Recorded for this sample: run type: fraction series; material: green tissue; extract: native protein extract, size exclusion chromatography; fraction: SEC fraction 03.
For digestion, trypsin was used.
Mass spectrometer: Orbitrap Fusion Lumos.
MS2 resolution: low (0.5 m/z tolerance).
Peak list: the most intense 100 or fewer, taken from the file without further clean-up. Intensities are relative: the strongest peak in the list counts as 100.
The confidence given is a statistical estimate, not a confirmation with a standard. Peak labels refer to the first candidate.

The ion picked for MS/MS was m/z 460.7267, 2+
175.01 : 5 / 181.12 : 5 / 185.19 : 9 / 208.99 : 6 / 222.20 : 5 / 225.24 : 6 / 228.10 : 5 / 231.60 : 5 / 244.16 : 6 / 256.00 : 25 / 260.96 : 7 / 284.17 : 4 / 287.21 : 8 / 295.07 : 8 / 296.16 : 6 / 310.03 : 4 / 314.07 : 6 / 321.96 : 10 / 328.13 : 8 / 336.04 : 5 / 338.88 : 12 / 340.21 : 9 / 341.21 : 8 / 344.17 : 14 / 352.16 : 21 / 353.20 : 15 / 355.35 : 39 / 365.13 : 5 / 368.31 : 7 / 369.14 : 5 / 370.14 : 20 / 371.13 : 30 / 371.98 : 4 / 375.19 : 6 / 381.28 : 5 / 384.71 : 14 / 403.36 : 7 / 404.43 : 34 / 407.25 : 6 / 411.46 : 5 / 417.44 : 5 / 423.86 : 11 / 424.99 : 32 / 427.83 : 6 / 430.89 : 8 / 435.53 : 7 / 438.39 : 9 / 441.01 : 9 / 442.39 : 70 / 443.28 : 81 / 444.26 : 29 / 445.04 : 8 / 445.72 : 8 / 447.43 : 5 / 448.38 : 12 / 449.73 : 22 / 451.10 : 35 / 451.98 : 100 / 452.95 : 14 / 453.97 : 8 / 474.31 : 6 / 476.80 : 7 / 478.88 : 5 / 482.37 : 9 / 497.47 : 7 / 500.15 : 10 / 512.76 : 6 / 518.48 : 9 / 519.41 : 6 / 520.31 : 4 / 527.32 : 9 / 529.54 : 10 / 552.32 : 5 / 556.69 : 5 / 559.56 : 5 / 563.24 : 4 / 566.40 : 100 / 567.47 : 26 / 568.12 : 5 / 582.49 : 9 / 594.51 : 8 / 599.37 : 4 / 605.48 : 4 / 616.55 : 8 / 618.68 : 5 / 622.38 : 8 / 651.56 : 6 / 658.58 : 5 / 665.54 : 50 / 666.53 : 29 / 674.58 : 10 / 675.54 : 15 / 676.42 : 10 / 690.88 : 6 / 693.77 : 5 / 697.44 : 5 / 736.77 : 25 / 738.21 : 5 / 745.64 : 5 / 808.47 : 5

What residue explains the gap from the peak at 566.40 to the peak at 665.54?
The gap amounts to 99.14; the matching residue is valine (V) at residue mass 99.07.

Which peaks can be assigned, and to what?
ion	m/z
y4	566.40
y5	665.54
y7 2+	404.43
b2	185.19
b4	355.35
b6	599.37
p-H2O 2+	451.98
y4 iso1	567.47

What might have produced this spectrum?
[Acetyl]-AAAVDEFR 0.99

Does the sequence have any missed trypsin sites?
Count: 0.

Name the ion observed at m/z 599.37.
m/z 599.37 is due to b6, that is, the first 6 residues (AAAVDE), charge 1+.

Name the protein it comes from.
RRM domain-containing protein (SELMODRAFT_18499, D8SZE2), residues 2 to 9.

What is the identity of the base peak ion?
The ion at m/z 566.40 is y4, corresponding to the last 4 residues (DEFR), charge 1+.